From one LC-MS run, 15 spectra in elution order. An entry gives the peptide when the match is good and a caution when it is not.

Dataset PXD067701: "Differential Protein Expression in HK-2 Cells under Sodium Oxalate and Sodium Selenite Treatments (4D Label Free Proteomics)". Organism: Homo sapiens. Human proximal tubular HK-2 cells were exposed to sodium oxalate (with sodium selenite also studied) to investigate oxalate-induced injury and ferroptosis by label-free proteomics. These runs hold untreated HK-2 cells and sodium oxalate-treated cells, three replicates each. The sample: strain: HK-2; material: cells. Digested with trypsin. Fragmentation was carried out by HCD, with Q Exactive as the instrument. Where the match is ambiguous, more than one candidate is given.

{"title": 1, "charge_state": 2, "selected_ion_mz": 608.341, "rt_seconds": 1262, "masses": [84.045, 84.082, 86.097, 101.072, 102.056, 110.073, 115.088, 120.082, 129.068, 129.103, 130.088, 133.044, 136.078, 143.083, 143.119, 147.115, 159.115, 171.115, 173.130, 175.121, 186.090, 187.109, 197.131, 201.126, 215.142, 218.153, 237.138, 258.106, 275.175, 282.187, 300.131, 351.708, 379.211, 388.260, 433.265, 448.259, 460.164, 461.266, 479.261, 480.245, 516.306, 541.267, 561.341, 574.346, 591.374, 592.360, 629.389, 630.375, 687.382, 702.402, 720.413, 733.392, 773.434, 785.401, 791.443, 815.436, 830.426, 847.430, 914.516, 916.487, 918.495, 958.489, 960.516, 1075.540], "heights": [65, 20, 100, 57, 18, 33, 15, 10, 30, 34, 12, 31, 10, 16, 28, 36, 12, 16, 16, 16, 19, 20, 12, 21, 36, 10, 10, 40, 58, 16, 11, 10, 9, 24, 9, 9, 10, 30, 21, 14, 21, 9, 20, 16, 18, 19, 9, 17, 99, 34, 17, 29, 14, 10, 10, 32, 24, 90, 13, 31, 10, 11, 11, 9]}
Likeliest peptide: VSLTGAPESVQK - very strong, 99%
Mods: none | Backbone bonds with an ion: 6 of 11 | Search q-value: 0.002 | Residues whose order the peaks leave open: V1-S2, G5-A6, P7-V10
Annotated peaks: [(86.097, "imm(L/I)"), (687.382, "y6"), (84.045, "imm(E-H2O)"), (275.175, "y2"), (101.072, "imm(Q)"), (147.115, "y1"), (129.103, "y1-H2O"), (815.436, "y8"), (916.487, "y9"), (84.082, "imm(K-NH3)"), (187.109, "b2"), (102.056, "imm(E)"), (282.187, "b3-H2O"), (130.088, "y1-NH3"), (159.115, "a2"), (541.267, "PESVQ internal")]

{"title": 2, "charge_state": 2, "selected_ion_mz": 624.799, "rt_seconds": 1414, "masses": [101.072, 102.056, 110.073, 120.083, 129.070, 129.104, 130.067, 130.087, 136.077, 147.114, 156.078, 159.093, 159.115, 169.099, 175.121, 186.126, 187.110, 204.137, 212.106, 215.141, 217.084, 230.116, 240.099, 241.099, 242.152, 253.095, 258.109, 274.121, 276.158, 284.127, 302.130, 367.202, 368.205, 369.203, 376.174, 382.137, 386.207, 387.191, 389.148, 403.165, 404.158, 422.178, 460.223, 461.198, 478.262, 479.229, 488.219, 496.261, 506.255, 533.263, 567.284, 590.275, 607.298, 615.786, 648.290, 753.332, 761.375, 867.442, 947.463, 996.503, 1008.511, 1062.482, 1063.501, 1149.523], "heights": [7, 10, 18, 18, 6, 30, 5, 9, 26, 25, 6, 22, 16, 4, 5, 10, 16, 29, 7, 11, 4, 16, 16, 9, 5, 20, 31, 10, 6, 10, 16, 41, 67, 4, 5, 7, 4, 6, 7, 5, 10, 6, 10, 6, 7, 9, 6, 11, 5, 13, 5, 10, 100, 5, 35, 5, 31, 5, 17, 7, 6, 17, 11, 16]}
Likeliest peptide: VSDWIDEQEK - very strong, 99%
Mods: none | Backbone bonds with an ion: 8 of 9 | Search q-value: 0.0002 | Residues whose order the peaks leave open: E7-Q8
Annotated peaks: [(648.290, "y5"), (761.375, "y6"), (129.104, "y1-H2O"), (147.114, "y1"), (159.093, "imm(W)"), (1062.482, "y8"), (947.463, "y7"), (159.115, "a2"), (187.110, "b2"), (1149.523, "y9"), (533.263, "y4"), (284.127, "b3-H2O"), (102.056, "imm(E)"), (460.223, "a4"), (130.087, "y1-NH3"), (389.148, "SDW internal"), (101.072, "imm(Q)"), (387.191, "y3-NH3"), (276.158, "y2"), (488.219, "b4"), (615.786, "parent-H2O(2+)"), (169.099, "b2-H2O"), (386.207, "y3-H2O")]

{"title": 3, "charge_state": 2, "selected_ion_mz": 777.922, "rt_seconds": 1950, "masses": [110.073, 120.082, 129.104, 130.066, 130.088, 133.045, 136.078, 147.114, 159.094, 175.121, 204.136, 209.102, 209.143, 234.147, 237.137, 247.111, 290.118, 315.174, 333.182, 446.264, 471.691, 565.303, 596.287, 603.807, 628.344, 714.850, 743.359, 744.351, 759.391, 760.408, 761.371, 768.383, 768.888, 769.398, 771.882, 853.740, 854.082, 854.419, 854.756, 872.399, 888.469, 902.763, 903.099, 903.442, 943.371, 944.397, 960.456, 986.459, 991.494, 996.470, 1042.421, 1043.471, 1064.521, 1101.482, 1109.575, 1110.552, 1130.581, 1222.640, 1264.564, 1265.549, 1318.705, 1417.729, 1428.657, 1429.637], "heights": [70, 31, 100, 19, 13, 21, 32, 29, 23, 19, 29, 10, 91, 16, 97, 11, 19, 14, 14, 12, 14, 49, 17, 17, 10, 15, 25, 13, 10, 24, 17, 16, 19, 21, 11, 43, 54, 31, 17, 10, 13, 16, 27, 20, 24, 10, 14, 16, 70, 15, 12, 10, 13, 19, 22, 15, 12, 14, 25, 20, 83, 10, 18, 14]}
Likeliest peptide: HVSTGGGASLELLEGK - very strong, 99%
Mods: none | Backbone bonds with an ion: 8 of 15 | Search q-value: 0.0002 | Residues whose order the peaks leave open: S3-G7, A8-E11
Annotated peaks: [(129.104, "y1-H2O"), (237.137, "b2"), (209.143, "a2"), (1318.705, "y14"), (110.073, "imm(H)"), (147.114, "y1"), (204.136, "y2"), (1109.575, "b12"), (769.398, "parent-NH3(2+)"), (596.287, "b7"), (996.470, "b11"), (333.182, "y3"), (315.174, "y3-H2O"), (1222.640, "b13"), (130.088, "y1-NH3"), (446.264, "y4"), (1417.729, "y15")]

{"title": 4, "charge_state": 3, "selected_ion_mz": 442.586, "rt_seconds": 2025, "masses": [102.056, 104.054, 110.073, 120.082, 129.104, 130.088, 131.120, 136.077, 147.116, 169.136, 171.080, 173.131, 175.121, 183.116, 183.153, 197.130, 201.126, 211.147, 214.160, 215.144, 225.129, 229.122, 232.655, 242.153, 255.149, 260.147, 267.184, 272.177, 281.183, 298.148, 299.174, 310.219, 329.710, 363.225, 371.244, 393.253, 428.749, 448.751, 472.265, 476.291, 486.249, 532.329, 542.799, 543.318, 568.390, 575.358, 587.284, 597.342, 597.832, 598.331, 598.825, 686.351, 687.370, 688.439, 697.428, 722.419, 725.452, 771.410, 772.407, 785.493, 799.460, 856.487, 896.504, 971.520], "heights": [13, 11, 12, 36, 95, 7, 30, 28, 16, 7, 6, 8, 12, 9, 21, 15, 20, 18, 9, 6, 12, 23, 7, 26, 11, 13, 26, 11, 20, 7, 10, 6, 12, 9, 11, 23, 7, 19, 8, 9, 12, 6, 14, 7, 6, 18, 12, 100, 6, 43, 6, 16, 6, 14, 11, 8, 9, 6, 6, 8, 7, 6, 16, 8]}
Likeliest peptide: LQIDMKPEVPR - very strong, 99%
Mods: none | Backbone bonds with an ion: 8 of 10 | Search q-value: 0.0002 | Residues whose order the peaks leave open: L1-Q2, P7-E8
Annotated peaks: [(597.342, "y5"), (242.153, "b2"), (542.799, "y9(2+)"), (102.056, "imm(E)"), (486.249, "y8(2+)"), (175.121, "y1"), (225.129, "b2-NH3"), (255.149, "y2-NH3"), (371.244, "y3"), (272.177, "y2"), (104.054, "imm(M)"), (299.174, "y5(2+)"), (363.225, "y6(2+)"), (214.160, "a2"), (725.452, "y6"), (971.520, "y8"), (428.749, "y7(2+)"), (597.832, "y10-H2O(2+)"), (856.487, "y7")]

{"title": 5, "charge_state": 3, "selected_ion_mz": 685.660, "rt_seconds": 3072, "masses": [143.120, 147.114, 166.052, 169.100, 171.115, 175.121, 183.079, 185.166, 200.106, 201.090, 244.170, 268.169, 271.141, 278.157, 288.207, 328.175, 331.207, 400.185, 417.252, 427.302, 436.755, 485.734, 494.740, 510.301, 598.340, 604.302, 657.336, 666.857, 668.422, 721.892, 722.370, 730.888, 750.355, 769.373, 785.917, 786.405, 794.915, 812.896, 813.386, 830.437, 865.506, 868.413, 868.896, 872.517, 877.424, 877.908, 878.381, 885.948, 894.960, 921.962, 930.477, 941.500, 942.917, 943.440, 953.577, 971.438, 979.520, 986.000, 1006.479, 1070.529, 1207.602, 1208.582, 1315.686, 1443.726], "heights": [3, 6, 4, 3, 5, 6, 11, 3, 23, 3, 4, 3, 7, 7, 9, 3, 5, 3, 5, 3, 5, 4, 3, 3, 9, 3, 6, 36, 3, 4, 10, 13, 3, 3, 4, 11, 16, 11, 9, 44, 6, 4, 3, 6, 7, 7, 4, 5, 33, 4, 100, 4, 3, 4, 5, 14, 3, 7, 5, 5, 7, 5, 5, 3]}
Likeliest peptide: LGMESC[Carbamidomethyl]GIHETTFNSIMK - strong, 90%
Mods: carbamidomethylation on C6 | Backbone bonds with an ion: 10 of 17 | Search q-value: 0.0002 | Residues whose order the peaks leave open: C6-I8, T11-I16
Annotated peaks: [(971.438, "y17(2+)"), (812.896, "y14(2+)"), (722.370, "y6-NH3"), (278.157, "y2"), (1207.602, "y10"), (877.424, "y15(2+)"), (147.114, "y1"), (1070.529, "y9"), (171.115, "b2"), (868.413, "y15-H2O(2+)"), (941.500, "y8"), (604.302, "y10(2+)"), (769.373, "y13(2+)"), (868.896, "y15-NH3(2+)"), (942.917, "y16(2+)"), (143.120, "a2")]

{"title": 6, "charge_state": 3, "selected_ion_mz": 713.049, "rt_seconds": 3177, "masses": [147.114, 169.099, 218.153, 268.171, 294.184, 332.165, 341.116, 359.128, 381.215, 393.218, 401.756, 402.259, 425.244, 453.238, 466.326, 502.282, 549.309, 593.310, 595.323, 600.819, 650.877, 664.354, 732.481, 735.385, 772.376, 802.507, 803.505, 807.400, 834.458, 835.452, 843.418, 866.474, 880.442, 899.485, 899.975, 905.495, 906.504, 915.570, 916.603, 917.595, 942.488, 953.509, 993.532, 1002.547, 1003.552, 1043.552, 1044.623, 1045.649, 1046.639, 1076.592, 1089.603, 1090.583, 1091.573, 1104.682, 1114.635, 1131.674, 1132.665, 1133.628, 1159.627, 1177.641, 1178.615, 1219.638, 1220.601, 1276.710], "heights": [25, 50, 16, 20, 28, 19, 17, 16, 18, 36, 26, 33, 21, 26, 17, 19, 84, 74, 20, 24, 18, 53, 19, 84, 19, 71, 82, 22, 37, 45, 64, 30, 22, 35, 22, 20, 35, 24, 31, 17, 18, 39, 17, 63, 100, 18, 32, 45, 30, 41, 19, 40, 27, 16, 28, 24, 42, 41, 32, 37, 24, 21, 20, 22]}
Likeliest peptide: EPIAIRPTSETVMYPAYAK - strong, 90%
Mods: none | Backbone bonds with an ion: 8 of 18 | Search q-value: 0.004 | Residues whose order the peaks leave open: E1-I3, A4-I5, R6-T11, M13-Y14, P15-A16
Annotated peaks: [(549.309, "y5"), (843.418, "y7"), (1076.592, "b10-H2O"), (1177.641, "b11-H2O"), (393.218, "b4-H2O"), (899.485, "y16(2+)"), (147.114, "y1"), (1178.615, "b11-NH3"), (1276.710, "b12-H2O"), (807.400, "y14(2+)"), (381.215, "y3"), (942.488, "y8"), (218.153, "y2")]

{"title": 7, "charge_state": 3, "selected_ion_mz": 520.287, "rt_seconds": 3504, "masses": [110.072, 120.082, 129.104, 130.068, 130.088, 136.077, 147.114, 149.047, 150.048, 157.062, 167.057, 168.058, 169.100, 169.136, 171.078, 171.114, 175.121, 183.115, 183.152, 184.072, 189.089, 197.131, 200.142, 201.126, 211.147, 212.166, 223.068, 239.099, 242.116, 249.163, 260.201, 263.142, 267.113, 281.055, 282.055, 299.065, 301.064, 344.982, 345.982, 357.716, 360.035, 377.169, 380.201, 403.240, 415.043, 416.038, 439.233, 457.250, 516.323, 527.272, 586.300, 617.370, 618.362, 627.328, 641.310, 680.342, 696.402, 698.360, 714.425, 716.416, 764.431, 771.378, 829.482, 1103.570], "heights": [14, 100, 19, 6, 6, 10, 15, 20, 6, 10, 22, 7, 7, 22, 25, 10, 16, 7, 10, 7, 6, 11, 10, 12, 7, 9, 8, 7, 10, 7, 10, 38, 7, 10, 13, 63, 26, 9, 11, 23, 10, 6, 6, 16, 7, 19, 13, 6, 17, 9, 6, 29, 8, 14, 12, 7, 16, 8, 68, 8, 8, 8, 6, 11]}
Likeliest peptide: STAPVGGGAFPTIVER - strong, 90%
Mods: none | Backbone bonds with an ion: 7 of 15 | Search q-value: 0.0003 | Residues whose order the peaks leave open: S1-T2, A3-A9, V14-E15
Annotated peaks: [(120.082, "imm(F)"), (714.425, "y6"), (617.370, "y5"), (171.078, "b2-H2O"), (357.716, "y6(2+)"), (516.323, "y4"), (175.121, "y1"), (403.240, "y3"), (439.233, "PVGGGA internal"), (242.116, "b3-H2O"), (698.360, "b9"), (680.342, "b9-H2O"), (189.089, "b2")]

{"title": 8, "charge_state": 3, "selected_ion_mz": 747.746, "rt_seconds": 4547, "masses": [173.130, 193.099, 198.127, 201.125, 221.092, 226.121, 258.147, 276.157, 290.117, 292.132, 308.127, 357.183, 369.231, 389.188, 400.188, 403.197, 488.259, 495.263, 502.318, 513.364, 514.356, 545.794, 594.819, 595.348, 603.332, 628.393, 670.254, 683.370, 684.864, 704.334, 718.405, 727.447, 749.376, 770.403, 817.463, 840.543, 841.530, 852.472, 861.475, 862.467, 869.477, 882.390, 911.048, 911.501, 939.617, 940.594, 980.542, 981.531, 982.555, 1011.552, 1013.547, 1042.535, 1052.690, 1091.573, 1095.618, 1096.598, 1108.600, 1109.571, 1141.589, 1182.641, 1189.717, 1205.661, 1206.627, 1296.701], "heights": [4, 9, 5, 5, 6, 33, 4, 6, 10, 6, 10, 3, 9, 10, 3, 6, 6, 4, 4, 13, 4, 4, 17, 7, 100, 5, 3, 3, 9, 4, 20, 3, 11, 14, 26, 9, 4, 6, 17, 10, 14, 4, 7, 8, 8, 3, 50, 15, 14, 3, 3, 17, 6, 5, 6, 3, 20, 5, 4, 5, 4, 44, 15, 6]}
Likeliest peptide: GYSLVSGGTDN[Deamidated]HLVLVDLRPK - weak, 40%
Annotated peaks: [(861.475, "y16(2+)"), (513.364, "y4"), (749.376, "b15-NH3(2+)"), (308.127, "b3"), (290.117, "b3-H2O"), (840.543, "y7"), (193.099, "a2"), (939.617, "y8"), (403.197, "b4-H2O"), (221.092, "b2"), (1052.690, "y9"), (852.472, "y16-H2O(2+)"), (628.393, "y5"), (727.447, "y6")]

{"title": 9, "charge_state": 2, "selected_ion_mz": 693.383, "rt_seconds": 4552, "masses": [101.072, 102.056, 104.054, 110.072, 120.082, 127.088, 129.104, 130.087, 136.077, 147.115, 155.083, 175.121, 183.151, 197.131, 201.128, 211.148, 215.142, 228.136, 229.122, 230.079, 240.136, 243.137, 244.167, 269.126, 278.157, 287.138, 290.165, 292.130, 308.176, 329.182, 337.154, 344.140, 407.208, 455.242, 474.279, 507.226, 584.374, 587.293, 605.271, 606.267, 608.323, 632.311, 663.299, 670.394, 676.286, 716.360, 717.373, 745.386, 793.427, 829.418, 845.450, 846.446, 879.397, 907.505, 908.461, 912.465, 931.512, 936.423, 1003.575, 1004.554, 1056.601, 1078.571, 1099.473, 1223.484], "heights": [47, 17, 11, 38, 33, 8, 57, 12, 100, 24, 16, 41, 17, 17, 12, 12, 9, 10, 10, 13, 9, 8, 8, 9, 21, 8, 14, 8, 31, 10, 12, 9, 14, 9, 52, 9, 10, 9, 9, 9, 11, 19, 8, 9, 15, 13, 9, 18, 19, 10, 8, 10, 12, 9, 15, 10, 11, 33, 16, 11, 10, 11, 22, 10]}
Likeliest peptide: GLHFFNPVPVMK - very strong, 99%
Mods: none | Backbone bonds with an ion: 8 of 11 | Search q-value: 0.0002 | Residues whose order the peaks leave open: G1-L2, F5-N6, P9-V10
Annotated peaks: [(129.104, "y1-H2O"), (474.279, "y4"), (110.072, "imm(H)"), (120.082, "imm(F)"), (308.176, "b3"), (147.115, "y1"), (278.157, "y2"), (290.165, "b3-H2O"), (407.208, "b7(2+)"), (716.360, "b6"), (130.087, "y1-NH3"), (104.054, "imm(M)"), (608.323, "y10(2+)"), (1078.571, "y9"), (931.512, "y8"), (912.465, "b8"), (455.242, "b4"), (670.394, "y6")]

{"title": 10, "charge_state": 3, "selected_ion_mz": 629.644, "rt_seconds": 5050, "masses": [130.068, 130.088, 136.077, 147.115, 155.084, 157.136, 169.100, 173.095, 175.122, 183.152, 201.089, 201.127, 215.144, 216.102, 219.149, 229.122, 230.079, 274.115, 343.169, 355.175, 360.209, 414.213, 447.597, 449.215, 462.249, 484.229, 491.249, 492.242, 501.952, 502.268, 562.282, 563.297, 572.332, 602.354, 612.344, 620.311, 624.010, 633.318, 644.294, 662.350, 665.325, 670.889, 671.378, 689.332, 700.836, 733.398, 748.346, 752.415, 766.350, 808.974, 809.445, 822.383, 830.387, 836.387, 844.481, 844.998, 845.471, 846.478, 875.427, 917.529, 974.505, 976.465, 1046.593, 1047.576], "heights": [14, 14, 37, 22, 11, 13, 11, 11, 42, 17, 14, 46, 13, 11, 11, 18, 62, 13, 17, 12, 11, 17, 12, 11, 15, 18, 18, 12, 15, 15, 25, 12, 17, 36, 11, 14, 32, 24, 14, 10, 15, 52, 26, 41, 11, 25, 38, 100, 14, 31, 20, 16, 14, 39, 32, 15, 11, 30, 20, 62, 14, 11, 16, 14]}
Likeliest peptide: NTFSQSVSSLFGEDNVR - weak, 60%
Annotated peaks: [(175.122, "y1"), (689.332, "y6"), (562.282, "y10(2+)"), (216.102, "b2")]

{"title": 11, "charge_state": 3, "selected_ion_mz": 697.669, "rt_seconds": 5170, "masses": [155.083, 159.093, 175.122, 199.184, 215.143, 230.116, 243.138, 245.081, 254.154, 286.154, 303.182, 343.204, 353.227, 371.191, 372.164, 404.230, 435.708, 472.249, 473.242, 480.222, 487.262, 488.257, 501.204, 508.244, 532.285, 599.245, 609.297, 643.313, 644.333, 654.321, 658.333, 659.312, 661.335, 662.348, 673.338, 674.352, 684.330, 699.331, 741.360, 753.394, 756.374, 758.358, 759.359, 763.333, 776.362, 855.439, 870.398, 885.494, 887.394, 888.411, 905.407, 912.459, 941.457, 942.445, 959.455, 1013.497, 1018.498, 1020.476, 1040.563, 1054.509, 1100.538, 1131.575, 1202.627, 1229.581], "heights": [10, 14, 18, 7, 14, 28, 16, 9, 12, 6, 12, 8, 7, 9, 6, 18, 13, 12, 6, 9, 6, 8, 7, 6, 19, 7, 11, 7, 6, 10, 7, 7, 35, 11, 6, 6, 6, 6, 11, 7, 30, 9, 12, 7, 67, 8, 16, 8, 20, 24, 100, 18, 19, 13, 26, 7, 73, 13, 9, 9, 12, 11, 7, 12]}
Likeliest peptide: GDAGAEYVVESTGVFTTMEK - strong, 90%
Mods: none | Backbone bonds with an ion: 10 of 19 | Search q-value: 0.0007 | Residues whose order the peaks leave open: G1-E6, Y7-V8, T17-K20
Annotated peaks: [(756.374, "y6"), (912.459, "y8"), (1229.581, "y11"), (1100.538, "y10"), (609.297, "y5"), (855.439, "y7"), (1013.497, "y9"), (763.333, "b8"), (501.204, "b6"), (508.244, "y4")]

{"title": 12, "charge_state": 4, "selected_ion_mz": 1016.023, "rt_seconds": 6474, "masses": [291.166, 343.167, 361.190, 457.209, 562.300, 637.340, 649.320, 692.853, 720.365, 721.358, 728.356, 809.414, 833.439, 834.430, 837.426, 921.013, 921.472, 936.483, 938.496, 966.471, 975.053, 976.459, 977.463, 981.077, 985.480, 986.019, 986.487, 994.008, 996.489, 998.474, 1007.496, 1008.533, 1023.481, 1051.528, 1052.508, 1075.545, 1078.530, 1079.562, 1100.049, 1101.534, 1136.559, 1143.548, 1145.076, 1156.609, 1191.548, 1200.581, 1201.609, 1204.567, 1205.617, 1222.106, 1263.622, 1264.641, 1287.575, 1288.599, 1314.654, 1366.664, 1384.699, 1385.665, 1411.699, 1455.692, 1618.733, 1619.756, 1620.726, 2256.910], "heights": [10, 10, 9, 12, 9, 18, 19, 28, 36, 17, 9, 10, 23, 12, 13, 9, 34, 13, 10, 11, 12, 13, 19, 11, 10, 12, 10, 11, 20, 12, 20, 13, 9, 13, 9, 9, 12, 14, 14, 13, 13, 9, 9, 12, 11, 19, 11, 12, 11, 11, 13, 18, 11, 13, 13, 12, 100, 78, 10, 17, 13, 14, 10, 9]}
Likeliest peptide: no reliable match

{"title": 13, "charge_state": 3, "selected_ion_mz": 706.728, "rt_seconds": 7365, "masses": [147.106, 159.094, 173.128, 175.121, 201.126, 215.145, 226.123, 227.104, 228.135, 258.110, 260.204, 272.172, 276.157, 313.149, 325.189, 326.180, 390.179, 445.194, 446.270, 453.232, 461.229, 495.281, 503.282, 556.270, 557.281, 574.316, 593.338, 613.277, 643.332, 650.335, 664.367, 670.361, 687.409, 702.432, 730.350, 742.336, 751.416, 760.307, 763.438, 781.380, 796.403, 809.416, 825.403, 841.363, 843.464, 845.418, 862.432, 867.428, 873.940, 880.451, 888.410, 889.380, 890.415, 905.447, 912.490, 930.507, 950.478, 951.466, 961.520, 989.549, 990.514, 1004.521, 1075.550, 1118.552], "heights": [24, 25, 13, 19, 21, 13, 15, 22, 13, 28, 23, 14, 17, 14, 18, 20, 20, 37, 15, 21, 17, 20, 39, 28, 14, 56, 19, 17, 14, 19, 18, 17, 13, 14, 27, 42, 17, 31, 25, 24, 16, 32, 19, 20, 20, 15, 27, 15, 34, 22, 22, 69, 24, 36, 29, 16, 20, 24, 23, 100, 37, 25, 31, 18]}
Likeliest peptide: FGANAILGVSLAVC[Carbamidomethyl]K[Carbamyl]AGAVEK - weak, 40%
Annotated peaks: [(574.316, "y6"), (503.282, "y5"), (905.447, "y8"), (1075.550, "y10"), (912.490, "b10-H2O"), (1004.521, "y9"), (888.410, "y8-NH3"), (453.232, "y8(2+)"), (843.464, "b9"), (390.179, "b4"), (670.361, "b7-NH3"), (276.157, "y2"), (930.507, "b10"), (557.281, "b6-NH3"), (228.135, "GAV internal")]

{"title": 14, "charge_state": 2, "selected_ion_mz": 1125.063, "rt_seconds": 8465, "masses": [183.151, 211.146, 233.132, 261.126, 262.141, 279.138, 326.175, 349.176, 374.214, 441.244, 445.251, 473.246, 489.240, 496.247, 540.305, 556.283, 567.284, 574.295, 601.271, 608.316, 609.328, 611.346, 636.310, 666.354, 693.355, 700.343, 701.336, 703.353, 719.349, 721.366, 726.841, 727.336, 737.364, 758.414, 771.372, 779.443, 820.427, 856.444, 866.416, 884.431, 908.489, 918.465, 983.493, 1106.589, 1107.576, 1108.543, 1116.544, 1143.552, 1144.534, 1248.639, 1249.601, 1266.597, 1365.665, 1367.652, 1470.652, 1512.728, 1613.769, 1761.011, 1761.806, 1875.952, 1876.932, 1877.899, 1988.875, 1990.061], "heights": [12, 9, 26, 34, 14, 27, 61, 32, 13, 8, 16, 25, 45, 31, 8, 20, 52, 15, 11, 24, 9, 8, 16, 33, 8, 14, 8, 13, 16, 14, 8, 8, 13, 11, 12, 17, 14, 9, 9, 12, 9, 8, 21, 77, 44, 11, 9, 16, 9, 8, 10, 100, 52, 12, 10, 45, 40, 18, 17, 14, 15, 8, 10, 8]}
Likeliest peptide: YPLDFTFVC[Carbamidomethyl]PTEIVAFSDK - very strong, 99%
Mods: carbamidomethylation on C9 | Backbone bonds with an ion: 15 of 18 | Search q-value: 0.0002 | Residues whose order the peaks leave open: Y1-P2, P10-T11, D18-K19
Annotated peaks: [(1266.597, "y11"), (1106.589, "y10"), (326.175, "PLD internal"), (567.284, "y5"), (1365.665, "y12"), (489.240, "b4"), (1512.728, "y13"), (1613.769, "y14"), (261.126, "b2"), (666.354, "y6"), (349.176, "y3"), (496.247, "y4"), (233.132, "a2"), (473.246, "PLDF internal"), (608.316, "a5"), (983.493, "b8"), (779.443, "y7"), (636.310, "b5"), (1143.552, "b9"), (719.349, "b6-H2O"), (574.295, "PLDFT internal"), (721.366, "PLDFTF internal"), (262.141, "y2"), (737.364, "b6"), (374.214, "b3"), (884.431, "b7"), (183.151, "PL-CO internal"), (1249.601, "y11-NH3"), (1470.652, "b12"), (866.416, "b7-H2O"), (211.146, "PL internal"), (1116.544, "parent-NH3(2+)"), (908.489, "y8"), (540.305, "PTEIV internal"), (611.346, "PTEIVA internal")]

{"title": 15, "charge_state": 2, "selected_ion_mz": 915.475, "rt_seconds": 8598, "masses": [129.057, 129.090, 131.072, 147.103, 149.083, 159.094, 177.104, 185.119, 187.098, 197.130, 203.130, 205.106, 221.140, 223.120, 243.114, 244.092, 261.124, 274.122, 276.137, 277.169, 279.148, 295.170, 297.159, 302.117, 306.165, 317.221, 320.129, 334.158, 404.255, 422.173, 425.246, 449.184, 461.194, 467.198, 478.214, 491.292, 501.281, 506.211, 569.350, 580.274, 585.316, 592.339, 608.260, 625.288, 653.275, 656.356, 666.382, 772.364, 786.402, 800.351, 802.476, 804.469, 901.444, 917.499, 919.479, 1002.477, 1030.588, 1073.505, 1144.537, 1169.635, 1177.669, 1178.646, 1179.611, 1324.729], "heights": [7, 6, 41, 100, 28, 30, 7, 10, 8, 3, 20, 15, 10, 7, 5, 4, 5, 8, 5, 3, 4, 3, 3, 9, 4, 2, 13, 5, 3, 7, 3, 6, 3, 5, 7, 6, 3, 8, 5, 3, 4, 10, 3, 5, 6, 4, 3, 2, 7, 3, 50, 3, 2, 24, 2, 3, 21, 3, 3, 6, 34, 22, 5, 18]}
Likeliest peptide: GFDWFFLDPITSSGIK - very strong, 99%
Mods: none | Backbone bonds with an ion: 10 of 15 | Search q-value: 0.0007 | Residues whose order the peaks leave open: G1-D3, P9-I10, G14-K16
Annotated peaks: [(802.476, "y8"), (1177.669, "y11"), (159.094, "imm(W)"), (917.499, "y9"), (1030.588, "y10"), (1324.729, "y12"), (320.129, "b3"), (592.339, "y6"), (302.117, "b3-H2O"), (506.211, "b4"), (478.214, "a4"), (177.104, "a2"), (653.275, "b5"), (491.292, "y5"), (449.184, "FDW internal"), (625.288, "a5"), (404.255, "y4"), (800.351, "b6"), (317.221, "y3")]